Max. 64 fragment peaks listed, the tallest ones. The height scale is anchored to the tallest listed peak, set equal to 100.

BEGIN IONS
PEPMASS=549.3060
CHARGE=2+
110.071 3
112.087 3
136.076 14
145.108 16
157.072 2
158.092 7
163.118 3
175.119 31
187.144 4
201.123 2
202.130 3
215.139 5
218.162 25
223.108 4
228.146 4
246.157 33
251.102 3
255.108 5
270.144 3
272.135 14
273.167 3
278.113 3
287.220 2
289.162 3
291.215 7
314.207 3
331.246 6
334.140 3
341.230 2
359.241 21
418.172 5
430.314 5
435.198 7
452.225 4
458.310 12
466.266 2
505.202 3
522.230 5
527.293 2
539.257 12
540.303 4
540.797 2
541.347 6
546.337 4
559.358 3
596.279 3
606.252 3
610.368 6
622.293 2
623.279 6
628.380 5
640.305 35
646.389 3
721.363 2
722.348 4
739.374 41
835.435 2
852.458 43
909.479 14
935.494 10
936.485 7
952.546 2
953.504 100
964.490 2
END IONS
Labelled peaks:
m/z 852.458: y7
m/z 739.374: y6
m/z 640.305: y5
m/z 246.157: b1
m/z 175.119: y1
m/z 218.162: a1
m/z 359.241: b2
m/z 145.108: whole tag
m/z 136.076: imm Y
m/z 272.135: y2-NH3
m/z 539.257: y4
m/z 458.310: b3
m/z 435.198: y3-NH3
m/z 158.092: y1-NH3
m/z 623.279: y5-NH3
m/z 331.246: a2
m/z 541.347: b4-H2O
m/z 628.380: b5-H2O
m/z 522.230: y4-NH3
m/z 430.314: a3
m/z 540.303: parent-H2O++
m/z 452.225: y3
m/z 722.348: y6-NH3
m/z 223.108: int(SY-CO)
m/z 314.207: int(IVT)
m/z 289.162: y2
m/z 646.389: b5
m/z 278.113: int(YN)
m/z 112.087: imm R-NH3
m/z 251.102: int(SY)
m/z 559.358: b4
m/z 622.293: y5-H2O
m/z 540.797: parent-NH3++
m/z 721.363: y6-H2O
m/z 201.123: int(VT)
m/z 835.435: y7-NH3
m/z 341.230: b2-H2O
Top hit: (itraq4)-TIVTSYNR
P(correct): 99%
Modifications: an iTRAQ 4-plex tag on the N-terminus
Calculated monoisotopic mass: 1096.5999 Da
Cleavages seen: 7 of 7
Protein: Aconitate hydratase, mitochondrial (Aco2, Q99KI0)
Measured neutral mass: 1096.597 Da

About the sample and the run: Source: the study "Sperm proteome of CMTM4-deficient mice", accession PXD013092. Sample from Mus musculus. Digestion was done with trypsin. The peptides were measured on Q Exactive.